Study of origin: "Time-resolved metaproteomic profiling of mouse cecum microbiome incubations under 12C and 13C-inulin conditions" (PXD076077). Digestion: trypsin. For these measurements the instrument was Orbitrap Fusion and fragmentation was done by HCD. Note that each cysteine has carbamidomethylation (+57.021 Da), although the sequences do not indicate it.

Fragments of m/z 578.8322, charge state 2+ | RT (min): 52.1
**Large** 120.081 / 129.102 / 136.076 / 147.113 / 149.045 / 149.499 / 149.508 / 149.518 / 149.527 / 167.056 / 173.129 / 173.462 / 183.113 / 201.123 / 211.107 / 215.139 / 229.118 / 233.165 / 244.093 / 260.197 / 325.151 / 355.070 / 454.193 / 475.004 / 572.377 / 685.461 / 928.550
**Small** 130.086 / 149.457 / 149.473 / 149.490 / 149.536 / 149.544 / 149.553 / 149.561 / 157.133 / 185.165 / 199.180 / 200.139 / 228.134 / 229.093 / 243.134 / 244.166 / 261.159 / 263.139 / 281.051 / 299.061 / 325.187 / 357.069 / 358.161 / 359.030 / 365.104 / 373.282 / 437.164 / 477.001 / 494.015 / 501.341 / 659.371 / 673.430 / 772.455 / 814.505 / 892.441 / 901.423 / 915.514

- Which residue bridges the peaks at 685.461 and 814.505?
  The gap is 129.044, which matches glutamate (E), residue mass 129.043.

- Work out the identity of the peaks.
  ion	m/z
y1 +K	147.113
y2 +L	260.197
y3 +I	373.282
y4 +Q	501.341
y5 +A	572.377
y6 +L	685.461
y7 +E	814.505
y8 +N	928.550
b2 +EV	229.118
y1-H2O	129.102
y1-NH3	130.086
b2-H2O	211.107
b3-H2O	325.151
b4-H2O	454.193
a2	201.123

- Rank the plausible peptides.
  EVNELAQILK, probability 99%